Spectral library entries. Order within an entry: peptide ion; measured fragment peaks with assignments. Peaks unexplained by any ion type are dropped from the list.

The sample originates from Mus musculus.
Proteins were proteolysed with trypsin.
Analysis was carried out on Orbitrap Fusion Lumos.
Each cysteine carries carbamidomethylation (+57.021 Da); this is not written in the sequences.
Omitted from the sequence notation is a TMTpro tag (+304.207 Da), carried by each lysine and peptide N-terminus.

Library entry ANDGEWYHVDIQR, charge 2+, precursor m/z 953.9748
110.072	32	immonium H
112.087	11	immonium R-NH3
175.120	41	y1
286.153	12	y2-NH3
305.216	18	whole tag
352.163	12	internal HVD
376.251	17	b1
416.263	100	y3
531.292	19	y4
605.325	22	b3
630.357	16	y5
767.426	23	y6
791.388	28	b5
930.493	17	y7
977.466	28	b6
1116.560	24	y8
1140.547	20	b7
1302.633	89	y10
Match confidence: 0.99

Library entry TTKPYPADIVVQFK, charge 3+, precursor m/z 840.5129
101.071	15	immonium Q
284.127	10	internal PAD
305.215	59	whole tag
406.267	16	b1
451.321	56	y1
470.312	32	b3++
496.277	13	internal PADIV
598.391	35	y2
600.374	23	b5++
709.421	18	y3-NH3
726.459	41	y3
741.928	100	b8++
798.469	18	b9++
825.521	32	y4
848.011	16	b10++
924.583	17	y5
939.620	14	b3
Match confidence: 0.99

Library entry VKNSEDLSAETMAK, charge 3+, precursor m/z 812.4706
305.215	61	whole tag
404.285	66	b1
451.318	91	y1
522.361	100	y2
583.860	34	b5++
641.372	89	b6++
641.871	95	b6++ isotope
653.399	55	y3
697.906	33	b7++
741.437	48	b8++
754.443	33	y4
954.517	38	y6
Match confidence: 0.90